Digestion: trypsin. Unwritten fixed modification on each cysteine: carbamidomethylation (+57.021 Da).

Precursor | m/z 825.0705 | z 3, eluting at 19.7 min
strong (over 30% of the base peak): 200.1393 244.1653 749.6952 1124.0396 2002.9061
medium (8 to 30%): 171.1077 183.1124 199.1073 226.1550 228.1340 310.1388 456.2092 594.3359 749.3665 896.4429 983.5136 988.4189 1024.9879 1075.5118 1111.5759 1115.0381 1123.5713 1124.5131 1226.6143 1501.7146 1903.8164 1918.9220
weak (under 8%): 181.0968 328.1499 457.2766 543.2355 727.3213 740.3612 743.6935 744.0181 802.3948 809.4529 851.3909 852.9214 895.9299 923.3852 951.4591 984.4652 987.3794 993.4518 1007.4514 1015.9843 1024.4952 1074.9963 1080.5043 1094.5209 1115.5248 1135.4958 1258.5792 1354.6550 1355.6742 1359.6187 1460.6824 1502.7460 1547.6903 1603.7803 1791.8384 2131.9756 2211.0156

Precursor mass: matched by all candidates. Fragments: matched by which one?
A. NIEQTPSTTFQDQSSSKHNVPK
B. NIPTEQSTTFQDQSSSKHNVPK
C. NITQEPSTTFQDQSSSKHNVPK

B, that is, NIPTEQSTTFQDQSSSKHNVPK.

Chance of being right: 0.99
Interpreted peaks:
  200.1393 a2
  226.1550 y2-H2O
  228.1340 b2
  244.1653 y2
  310.1388 int. PTE-H2O
  328.1499 int. PTE
  456.2092 int. PTEQ
  457.2766 y4
  594.3359 y5
  809.4529 y7
  895.9299 y16++
  951.4591 y17-NH3++
  983.5136 y9
  1015.9843 y18-NH3++
  1024.4952 y18++
  1074.9963 y19++
  1111.5759 y10
  1115.0381 y20-NH3++
  1115.5248 b20++
  1226.6143 y11
  1354.6550 y12
  1501.7146 y13
  1918.9220 y17
  2131.9756 y19-NH3